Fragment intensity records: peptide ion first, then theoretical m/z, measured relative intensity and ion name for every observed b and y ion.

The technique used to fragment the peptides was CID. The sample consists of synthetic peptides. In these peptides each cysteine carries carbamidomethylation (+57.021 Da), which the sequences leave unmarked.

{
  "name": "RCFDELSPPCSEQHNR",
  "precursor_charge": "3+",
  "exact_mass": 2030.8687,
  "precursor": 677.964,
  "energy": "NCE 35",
  "peaks": [[213.6140,1,"y3++"],[289.1619,1,"y2+"],[290.1208,1,"b4++"],[317.1390,1,"b2+"],[342.1646,1,"y5++"],[354.6421,1,"b5++"],[385.6806,1,"y6++"],[411.1842,1,"b6++"],[426.2208,2,"y3+"],[454.7002,2,"b7++"],[464.2075,1,"b3+"],[465.6960,1,"y7++"],[503.2266,1,"b8++"],[514.2224,6,"y8++"],[551.7529,1,"b9++"],[554.2794,8,"y4+"],[562.7487,100,"y9++"],[579.2344,5,"b4+"],[606.2647,8,"y10++"],[631.7682,1,"b10++"],[662.8068,3,"y11++"],[675.2843,1,"b11++"],[683.3220,1,"y5+"],[708.2770,6,"b5+"],[727.3281,3,"y12++"],[739.8056,1,"b12++"],[770.3540,3,"y6+"],[784.8416,1,"y13++"],[803.8348,1,"b13++"],[821.3610,7,"b6+"],[858.3757,1,"y14++"],[872.3643,3,"b14++"],[908.3931,36,"b7+"],[929.3858,2,"b15++"],[930.3846,2,"y7+"],[938.3911,1,"y15++"],[1005.4459,1,"b8+"],[1027.4374,10,"y8+"],[1102.4987,1,"b9+"],[1124.4901,6,"y9+"],[1211.5222,1,"y10+"],[1262.5293,1,"b10+"],[1349.5613,1,"b11+"],[1478.6039,1,"b12+"],[1606.6625,1,"b13+"]]
}

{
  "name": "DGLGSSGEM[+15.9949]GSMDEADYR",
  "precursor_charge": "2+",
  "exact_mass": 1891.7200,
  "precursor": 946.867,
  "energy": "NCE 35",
  "peaks": [[286.1397,1,"b3+"],[338.1823,71,"y2+"],[343.1612,4,"b4+"],[430.1932,9,"b5+"],[453.2092,34,"y3+"],[517.2253,5,"b6+"],[524.2463,33,"y4+"],[574.2467,2,"b7+"],[595.7263,2,"y10++"],[653.2889,42,"y5+"],[660.2476,2,"y11++"],[688.7583,4,"y12++"],[703.2893,14,"b8+"],[732.2743,12,"y13++"],[768.3159,59,"y6+"],[775.7903,27,"y14++"],[804.3010,100,"y15++"],[850.3247,18,"b9+"],[860.8431,26,"y16++"],[889.3538,29,"y17++"],[899.3564,39,"y7+"],[907.3462,15,"b10+"],[986.3884,24,"y8+"],[994.3782,10,"b11+"],[1043.4098,75,"y9+"],[1125.4187,10,"b12+"],[1190.4452,56,"y10+"],[1240.4457,23,"b13+"],[1319.4878,15,"y11+"],[1369.4883,16,"b14+"],[1376.5093,52,"y12+"],[1440.5254,15,"b15+"],[1463.5414,32,"y13+"],[1550.5734,8,"y14+"],[1555.5522,37,"b16+"],[1607.5948,6,"y15+"],[1718.6156,8,"b17+"],[1720.6788,4,"y16+"]]
}

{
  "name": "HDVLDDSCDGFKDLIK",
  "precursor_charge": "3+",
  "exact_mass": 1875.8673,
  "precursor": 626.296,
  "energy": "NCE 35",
  "peaks": [[187.1441,1,"y3++"],[253.0931,24,"b2+"],[260.1969,3,"y2+"],[290.6399,1,"b5++"],[308.7050,1,"y5++"],[352.1616,11,"b3+"],[373.2809,25,"y3+"],[382.2393,2,"y6++"],[391.6694,3,"b7++"],[410.7500,41,"y7++"],[465.2456,11,"b4+"],[468.2635,5,"y8++"],[488.3079,10,"y4+"],[548.2788,6,"y9++"],[580.2725,24,"b5+"],[591.7948,47,"y10++"],[616.4028,14,"y5+"],[631.2432,1,"b11++"],[649.3083,37,"y11++"],[695.2906,43,"b12++"],[695.2995,43,"b6+"],[706.8218,19,"y12++"],[752.8041,69,"b13++"],[763.3638,50,"y13++"],[763.4713,50,"y6+"],[782.3315,10,"b7+"],[809.3461,29,"b14++"],[812.8980,97,"y14++"],[820.4927,16,"y7+"],[865.8881,26,"b15++"],[870.4114,100,"y15++"],[935.5197,14,"y8+"],[942.3622,5,"b8+"],[1057.3892,22,"b9+"],[1095.5503,3,"y9+"],[1114.4105,4,"b10+"],[1182.5823,1,"y10+"],[1261.4790,15,"b11+"],[1297.6093,2,"y11+"],[1389.5740,1,"b12+"],[1412.6362,1,"y12+"],[1504.6010,1,"b13+"],[1525.7203,1,"y13+"]]
}

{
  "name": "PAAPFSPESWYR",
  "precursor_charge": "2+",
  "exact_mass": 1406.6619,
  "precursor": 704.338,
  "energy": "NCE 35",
  "peaks": [[240.1343,18,"b3+"],[337.1870,1,"b4+"],[338.1823,2,"y2+"],[419.1981,2,"y6++"],[462.7141,1,"y7++"],[484.2554,5,"b5+"],[524.2616,2,"y3+"],[536.2484,1,"y8++"],[571.2875,12,"b6+"],[584.7747,34,"y9++"],[611.2936,10,"y4+"],[620.2933,66,"y10++"],[655.8118,1,"y11++"],[668.3402,1,"b7+"],[740.3362,1,"y5+"],[797.3828,2,"b8+"],[837.3890,38,"y6+"],[884.4149,1,"b9+"],[924.4210,22,"y7+"],[1070.4941,2,"b10+"],[1071.4894,9,"y8+"],[1168.5422,100,"y9+"],[1233.5575,3,"b11+"],[1239.5793,14,"y10+"],[1310.6165,3,"y11+"]]
}

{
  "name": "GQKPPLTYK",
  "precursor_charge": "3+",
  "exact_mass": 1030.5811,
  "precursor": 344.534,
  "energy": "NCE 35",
  "peaks": [[147.1128,2,"y1+"],[155.5917,1,"y2++"],[186.0873,13,"b2+"],[206.1155,3,"y3++"],[206.1212,3,"b4++"],[254.6475,7,"b5++"],[262.6576,1,"y4++"],[310.1761,4,"y2+"],[311.1840,14,"y5++"],[311.1896,14,"b6++"],[314.1823,2,"b3+"],[359.7103,3,"y6++"],[361.7134,1,"b7++"],[411.2238,47,"y3+"],[411.2350,47,"b4+"],[423.7578,100,"y7++"],[443.2451,1,"b8++"],[487.7871,1,"y8++"],[508.2878,1,"b5+"],[524.3079,5,"y4+"],[621.3607,1,"y5+"],[621.3719,1,"b6+"],[718.4134,1,"y6+"],[722.4196,1,"b7+"]]
}